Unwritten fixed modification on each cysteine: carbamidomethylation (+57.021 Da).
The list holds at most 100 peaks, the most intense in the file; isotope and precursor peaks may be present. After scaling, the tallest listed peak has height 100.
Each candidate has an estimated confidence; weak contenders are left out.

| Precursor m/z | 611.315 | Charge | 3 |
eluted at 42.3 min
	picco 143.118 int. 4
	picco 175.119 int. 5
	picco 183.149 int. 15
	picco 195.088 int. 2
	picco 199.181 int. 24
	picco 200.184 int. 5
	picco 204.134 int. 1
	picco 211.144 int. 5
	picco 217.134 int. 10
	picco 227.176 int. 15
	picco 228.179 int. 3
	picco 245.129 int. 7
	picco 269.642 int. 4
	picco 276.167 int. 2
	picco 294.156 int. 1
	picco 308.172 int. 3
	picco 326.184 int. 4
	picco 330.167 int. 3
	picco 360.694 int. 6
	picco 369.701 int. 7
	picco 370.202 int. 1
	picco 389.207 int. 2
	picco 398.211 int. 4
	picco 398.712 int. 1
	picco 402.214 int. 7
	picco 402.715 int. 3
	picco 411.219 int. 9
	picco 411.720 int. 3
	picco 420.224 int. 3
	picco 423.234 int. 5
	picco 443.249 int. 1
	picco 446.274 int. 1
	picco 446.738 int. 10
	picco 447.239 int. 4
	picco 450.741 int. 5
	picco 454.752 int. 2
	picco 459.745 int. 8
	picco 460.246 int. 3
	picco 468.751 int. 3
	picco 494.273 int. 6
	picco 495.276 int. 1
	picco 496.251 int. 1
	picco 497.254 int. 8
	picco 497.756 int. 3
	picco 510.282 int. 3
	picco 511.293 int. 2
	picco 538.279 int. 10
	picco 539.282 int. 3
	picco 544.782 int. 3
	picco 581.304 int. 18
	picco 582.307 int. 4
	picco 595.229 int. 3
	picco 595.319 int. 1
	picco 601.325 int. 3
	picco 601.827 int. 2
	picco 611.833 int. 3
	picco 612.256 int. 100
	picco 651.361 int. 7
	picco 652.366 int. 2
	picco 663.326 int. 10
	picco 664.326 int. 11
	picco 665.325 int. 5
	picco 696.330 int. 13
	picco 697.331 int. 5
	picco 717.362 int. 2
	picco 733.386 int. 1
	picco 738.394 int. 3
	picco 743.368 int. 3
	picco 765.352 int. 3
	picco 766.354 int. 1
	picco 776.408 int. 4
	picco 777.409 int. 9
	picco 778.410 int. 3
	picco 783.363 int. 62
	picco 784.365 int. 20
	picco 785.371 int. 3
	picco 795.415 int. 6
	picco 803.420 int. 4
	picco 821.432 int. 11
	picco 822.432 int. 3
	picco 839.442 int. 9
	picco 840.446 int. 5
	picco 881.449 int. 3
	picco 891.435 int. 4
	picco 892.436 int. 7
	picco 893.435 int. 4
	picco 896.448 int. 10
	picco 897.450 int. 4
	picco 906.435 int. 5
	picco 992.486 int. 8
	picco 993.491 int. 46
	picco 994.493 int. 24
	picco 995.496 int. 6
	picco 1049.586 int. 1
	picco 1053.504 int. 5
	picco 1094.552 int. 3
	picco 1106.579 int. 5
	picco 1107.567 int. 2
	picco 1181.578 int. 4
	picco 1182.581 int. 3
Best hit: PFVGHLSTPISDSAFTR (prob. 0.99)
Modified residues: none; Molecular formula: C83H126N22O25; Bond coverage: 13 of 16; Protein: Photosystem I reaction center subunit XI (psaL, P37277); Position in protein: 15-31; Species: Synechocystis sp.; Observed mass: 1830.923 Da; Residues the ladder does not order: P1-F2, V3-H5
What each peak is:
mz,ion
175.119,y1
276.167,y2
423.234,y3
494.273,y4
581.304,y5
696.330,y6
783.363,y7
896.448,y8
993.491,y9
497.254,y9^2
1094.552,y10
1181.578,y11
245.129,b2
538.279,b5
269.642,b5^2
651.361,b6
326.184,b6^2
738.394,b7
369.701,b7^2
839.442,b8
420.224,b8^2
468.751,b9^2
1049.586,b10
765.352,y7-H2O
360.694,b7-H2O^2
821.432,b8-H2O
411.219,b8-H2O^2
459.745,b9-H2O^2
217.134,a2
510.282,a5
183.149,internal-PI-CO
195.088,internal-GH
211.144,internal-PI
294.156,internal-VGH
308.172,internal-GHL
370.202,b7^2 13C
411.720,b8-H2O^2 13C
460.246,b9-H2O^2 13C
495.276,y4 13C
497.756,y9^2 13C
539.282,b5 13C
582.307,y5 13C
652.366,b6 13C
697.331,y6 13C
766.354,y7-H2O 13C
784.365,y7 13C
785.371,y7 13C2
822.432,b8-H2O 13C
840.446,b8 13C
897.450,y8 13C
994.493,y9 13C
995.496,y9 13C2
1182.581,y11 13C

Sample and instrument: The biological source of the sample is Synechocystis sp. PCC 6803 substr. GT-I. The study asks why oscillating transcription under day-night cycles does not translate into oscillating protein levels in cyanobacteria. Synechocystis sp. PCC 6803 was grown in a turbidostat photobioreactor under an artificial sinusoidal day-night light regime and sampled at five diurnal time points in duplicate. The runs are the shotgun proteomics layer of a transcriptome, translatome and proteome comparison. Experimental condition: strain: PCC 6803 substrain GT-I; material: cells; medium: BG-11; setting: turbidostat photobioreactor, artificial day-night light regime, 7% CO2. The peptides come from proteins digested with trypsin. Spectra were acquired by HCD fragmentation; the instrument was Q Exactive HF.